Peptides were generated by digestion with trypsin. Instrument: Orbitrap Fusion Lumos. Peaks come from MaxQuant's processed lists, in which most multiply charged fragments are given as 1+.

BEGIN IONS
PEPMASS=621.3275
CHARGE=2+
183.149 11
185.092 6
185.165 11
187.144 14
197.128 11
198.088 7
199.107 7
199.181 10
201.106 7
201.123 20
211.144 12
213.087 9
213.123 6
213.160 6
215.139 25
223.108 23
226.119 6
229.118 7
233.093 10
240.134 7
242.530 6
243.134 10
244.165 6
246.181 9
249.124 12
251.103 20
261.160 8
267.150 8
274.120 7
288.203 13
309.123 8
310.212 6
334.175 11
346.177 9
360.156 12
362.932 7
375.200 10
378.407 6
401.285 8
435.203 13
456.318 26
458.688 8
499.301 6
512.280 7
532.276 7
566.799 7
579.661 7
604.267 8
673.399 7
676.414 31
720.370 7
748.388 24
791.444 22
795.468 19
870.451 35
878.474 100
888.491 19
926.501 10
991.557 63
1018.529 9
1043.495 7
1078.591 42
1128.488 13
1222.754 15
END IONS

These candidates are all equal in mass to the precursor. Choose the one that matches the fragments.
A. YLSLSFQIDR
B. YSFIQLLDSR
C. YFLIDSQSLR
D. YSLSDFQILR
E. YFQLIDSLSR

YSLSDFQILR, labeled D. Per candidate, the matched b and y ions number 2 for A, 3 for B, 2 for C, 8 for D and 1 for E.

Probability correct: 99%
Ion assignments: a(2)+ at 223.108, b(2)-H2O+ at 233.093, b(2)+ at 251.103, y(2)+ at 288.203, b(3)-H2O+ at 346.177, y(3)+ at 401.285, y(5)+ at 676.414, y(6)+ at 791.444, y(7)+ at 878.474, y(8)+ at 991.557, y(9)+ at 1078.591